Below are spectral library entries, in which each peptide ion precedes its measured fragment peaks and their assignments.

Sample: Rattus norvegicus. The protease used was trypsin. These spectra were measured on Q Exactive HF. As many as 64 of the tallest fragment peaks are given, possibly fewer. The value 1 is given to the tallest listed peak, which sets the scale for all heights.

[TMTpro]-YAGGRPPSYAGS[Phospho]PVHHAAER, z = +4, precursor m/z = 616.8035
MZ:110.071 rel_int:1.00 ann:imm. H
MZ:1092.609 rel_int:0.58
MZ:1050.592 rel_int:0.55
MZ:1134.629 rel_int:0.44
MZ:583.294 rel_int:0.36 ann:y5
MZ:175.119 rel_int:0.33 ann:y1
MZ:720.352 rel_int:0.27 ann:y6
MZ:348.256 rel_int:0.24
MZ:1074.593 rel_int:0.24
MZ:936.489 rel_int:0.22
MZ:446.235 rel_int:0.22 ann:y4
MZ:894.470 rel_int:0.19
MZ:268.128 rel_int:0.19
MZ:1450.738 rel_int:0.19 ann:b12-H3PO4
MZ:1519.797 rel_int:0.16
MZ:348.167 rel_int:0.16
MZ:1088.625 rel_int:0.15
MZ:1547.791 rel_int:0.13 ann:b13-H3PO4
MZ:974.493 rel_int:0.13
MZ:979.514 rel_int:0.13
MZ:918.468 rel_int:0.12
MZ:292.151 rel_int:0.12 ann:y5²⁺
MZ:1117.604 rel_int:0.12
MZ:305.214 rel_int:0.11 ann:whole tag
MZ:1324.696 rel_int:0.11 ann:b10
MZ:136.076 rel_int:0.11 ann:imm. Y
MZ:1172.569 rel_int:0.10
MZ:1032.565 rel_int:0.09
MZ:914.455 rel_int:0.09 ann:y18-H3PO4²⁺
MZ:1898.930 rel_int:0.09 ann:y19-H3PO4
MZ:890.457 rel_int:0.08
MZ:115.086 rel_int:0.08
MZ:112.087 rel_int:0.08 ann:imm. R-NH3
MZ:676.385 rel_int:0.08
MZ:230.170 rel_int:0.07
MZ:320.171 rel_int:0.07
MZ:893.469 rel_int:0.07
MZ:209.103 rel_int:0.07
MZ:719.316 rel_int:0.07
MZ:136.062 rel_int:0.07
MZ:451.318 rel_int:0.07
MZ:548.372 rel_int:0.07
MZ:962.480 rel_int:0.07
MZ:388.287 rel_int:0.06
MZ:196.108 rel_int:0.06
MZ:892.465 rel_int:0.06 ann:b15-H3PO4²⁺
MZ:978.510 rel_int:0.06
MZ:523.808 rel_int:0.06
MZ:935.488 rel_int:0.06
MZ:627.333 rel_int:0.06 ann:b9²⁺
MZ:375.199 rel_int:0.06 ann:y3
MZ:1557.754 rel_int:0.06 ann:y15-H3PO4
MZ:1151.638 rel_int:0.05
MZ:376.251 rel_int:0.05
MZ:248.194 rel_int:0.05
MZ:804.405 rel_int:0.05
MZ:1646.858 rel_int:0.05 ann:b14-H3PO4
MZ:167.081 rel_int:0.05
MZ:558.778 rel_int:0.05
MZ:700.305 rel_int:0.05
MZ:917.474 rel_int:0.05 ann:y8+i
MZ:560.299 rel_int:0.05
MZ:916.471 rel_int:0.05 ann:y8
MZ:1232.605 rel_int:0.05
Probability: 0.98